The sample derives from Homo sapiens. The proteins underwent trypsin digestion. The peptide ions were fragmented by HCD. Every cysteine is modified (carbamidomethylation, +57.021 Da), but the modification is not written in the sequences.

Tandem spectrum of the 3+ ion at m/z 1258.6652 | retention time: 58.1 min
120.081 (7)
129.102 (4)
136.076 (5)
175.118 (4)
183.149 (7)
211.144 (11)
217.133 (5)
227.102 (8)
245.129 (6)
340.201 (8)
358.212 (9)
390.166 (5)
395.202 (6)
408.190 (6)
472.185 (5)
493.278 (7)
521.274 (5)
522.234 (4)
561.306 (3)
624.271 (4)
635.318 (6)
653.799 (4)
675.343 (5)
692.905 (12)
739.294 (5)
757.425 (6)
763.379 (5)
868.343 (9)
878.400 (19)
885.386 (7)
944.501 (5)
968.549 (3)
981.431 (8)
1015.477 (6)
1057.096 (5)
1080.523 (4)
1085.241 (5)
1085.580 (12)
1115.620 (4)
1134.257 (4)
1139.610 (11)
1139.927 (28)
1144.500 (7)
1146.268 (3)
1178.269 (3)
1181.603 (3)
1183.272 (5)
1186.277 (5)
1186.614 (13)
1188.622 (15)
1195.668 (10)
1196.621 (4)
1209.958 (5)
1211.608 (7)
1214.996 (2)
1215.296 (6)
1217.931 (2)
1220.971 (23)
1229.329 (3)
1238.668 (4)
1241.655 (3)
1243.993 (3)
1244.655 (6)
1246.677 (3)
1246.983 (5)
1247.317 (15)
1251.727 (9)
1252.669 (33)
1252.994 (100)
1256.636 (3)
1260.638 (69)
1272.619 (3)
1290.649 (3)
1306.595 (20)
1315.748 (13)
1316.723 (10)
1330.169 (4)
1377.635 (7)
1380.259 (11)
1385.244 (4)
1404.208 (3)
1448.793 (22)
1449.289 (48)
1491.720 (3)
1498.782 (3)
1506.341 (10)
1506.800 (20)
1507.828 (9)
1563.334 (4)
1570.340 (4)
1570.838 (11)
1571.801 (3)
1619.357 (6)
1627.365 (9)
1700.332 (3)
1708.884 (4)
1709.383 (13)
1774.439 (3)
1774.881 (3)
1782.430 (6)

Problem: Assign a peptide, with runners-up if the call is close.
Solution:
1) LPFYNQDHEKLFELILMEEIRFPRTLGPEAK - confident

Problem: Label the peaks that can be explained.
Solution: 120.081: imm(F), 129.102: y(1)-H2O, 136.076: imm(Y), 183.149: a(2), 211.144: b(2), 340.201: b(3)-H2O, 358.212: b(3), 395.202: HEK internal, 408.190: PFY internal, 493.278: a(4), 521.274: b(4), 522.234: PFYN internal, 635.318: b(5), 692.905: y(12)++, 757.425: y(13)++, 763.379: b(6), 878.400: b(7), 968.549: y(9), 1015.477: b(8), 1057.096: y(18)++, 1115.620: y(10), 1144.500: b(9), 1188.622: y(29)+++, 1220.971: y(30)+++, 1252.669: prec-H2O+++, 1252.994: prec-NH3+++, 1315.748: y(22)++, 1330.169: b(21)++, 1380.259: y(23)++, 1448.793: y(24)++, 1449.289: y(24)++ M+1, 1570.340: y(26)++, 1570.838: y(26)++ M+1, 1571.801: b(25)-H2O++, 1627.365: y(27)++, 1708.884: y(28)++, 1709.383: y(28)++ M+1, 1774.881: b(14), 1782.430: y(29)++